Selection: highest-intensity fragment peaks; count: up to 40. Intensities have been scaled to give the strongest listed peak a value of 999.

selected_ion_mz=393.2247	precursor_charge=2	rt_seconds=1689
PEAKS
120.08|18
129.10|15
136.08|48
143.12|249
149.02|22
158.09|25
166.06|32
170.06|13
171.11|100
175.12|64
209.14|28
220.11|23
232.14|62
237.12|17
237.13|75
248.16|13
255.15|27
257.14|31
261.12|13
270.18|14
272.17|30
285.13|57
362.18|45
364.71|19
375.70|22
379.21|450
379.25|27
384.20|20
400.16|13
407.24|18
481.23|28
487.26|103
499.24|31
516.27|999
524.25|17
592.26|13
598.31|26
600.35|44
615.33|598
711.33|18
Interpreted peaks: 120.08 immonium F | 143.12 a2 | 158.09 y1-NH3 | 171.11 b2 | 175.12 y1 | 209.14 internal-VH-CO | 232.14 y2 | 237.13 internal-VH | 257.14 internal-HF-CO | 270.18 b3 | 285.13 internal-HF | 362.18 y3-NH3 | 364.71 y6++ | 379.21 y3 | 379.25 a4 | 384.20 internal-VHF | 407.24 b4 | 499.24 y4-NH3 | 516.27 y4 | 598.31 y5-NH3 | 615.33 y5
Assignment: GIVHFGR (prob. 99%)
Modifications: none
Elemental formula: C36H56N12O8
Matched intensity: 85%
Backbone bonds with an ion: 6 of 6
Protein: Iron-sulfur cluster assembly SufBD family protein SAV0846 (SAV0846, Q99VF9)
Position in protein: 358-364
Taxon: Staphylococcus aureus
Residues the ladder does not order: none

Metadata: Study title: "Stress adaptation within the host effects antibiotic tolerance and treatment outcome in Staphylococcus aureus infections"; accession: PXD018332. The origin of the sample is Staphylococcus aureus. Recorded for this sample: extract: insoluble protein fraction, trypsin digest. The digesting enzyme was trypsin. Mass spectrometer: Q Exactive.